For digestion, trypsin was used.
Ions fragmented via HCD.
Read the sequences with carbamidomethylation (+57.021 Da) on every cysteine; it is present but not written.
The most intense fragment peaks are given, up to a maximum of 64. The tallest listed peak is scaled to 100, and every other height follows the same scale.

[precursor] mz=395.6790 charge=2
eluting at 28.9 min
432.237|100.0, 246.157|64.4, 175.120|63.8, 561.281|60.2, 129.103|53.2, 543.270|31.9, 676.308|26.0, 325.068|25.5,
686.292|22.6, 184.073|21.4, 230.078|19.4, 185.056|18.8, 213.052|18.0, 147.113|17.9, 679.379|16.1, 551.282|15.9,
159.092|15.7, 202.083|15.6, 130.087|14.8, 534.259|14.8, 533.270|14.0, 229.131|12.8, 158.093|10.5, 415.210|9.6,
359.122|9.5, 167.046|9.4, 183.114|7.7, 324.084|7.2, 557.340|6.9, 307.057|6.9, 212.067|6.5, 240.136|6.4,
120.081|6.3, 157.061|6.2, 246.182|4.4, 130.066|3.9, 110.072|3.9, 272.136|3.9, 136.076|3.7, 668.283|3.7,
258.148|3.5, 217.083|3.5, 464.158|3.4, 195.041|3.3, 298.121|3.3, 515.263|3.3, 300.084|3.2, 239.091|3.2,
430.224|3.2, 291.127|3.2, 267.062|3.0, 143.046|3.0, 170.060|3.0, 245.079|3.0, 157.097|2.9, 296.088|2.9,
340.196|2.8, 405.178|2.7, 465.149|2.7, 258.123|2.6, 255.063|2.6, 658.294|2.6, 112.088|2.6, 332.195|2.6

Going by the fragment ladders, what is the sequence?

The 2+ precursor at m/z 395.6790 corresponds to a neutral mass of 789.343 Da.

We read the y series from the C-terminus, starting from water plus a proton (19.018):
y1 175.120: +156.102 = R
y2 246.157: +71.037 = A
y3 432.237: +186.080 = W
y4 561.281: +129.044 = E
y5 676.308: +115.027 = D
Mass difference, last y ion to MH+: 114.04 = N

With a proton (1.007) as the starting point, the b ladder from the N-terminus reads:
b2 230.078: +229.071 = a mass that would fit D + N
b3 359.122: +129.044 = E
Taking water and the last b ion from MH+ leaves 413.22 = an unassigned stretch

Calculated mass 789.341 Da; matched peptide NDEWAR.

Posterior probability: 99%
Peak labels: 112.088: Imm-R-NH3 | 158.093: y1-NH3 | 159.092: Imm-W | 175.120: y1 | 202.083: a2 | 212.067: b2-H2O | 213.052: b2-NH3 | 217.083: int(DE-CO) | 229.131: y2-NH3 | 230.078: b2 | 245.079: int(DE) | 246.157: y2 | 258.123: int(WA) | 272.136: y4-H2O²⁺ | 359.122: b3 | 415.210: y3-NH3 | 432.237: y3 | 543.270: y4-H2O | 561.281: y4 | 658.294: y5-H2O | 676.308: y5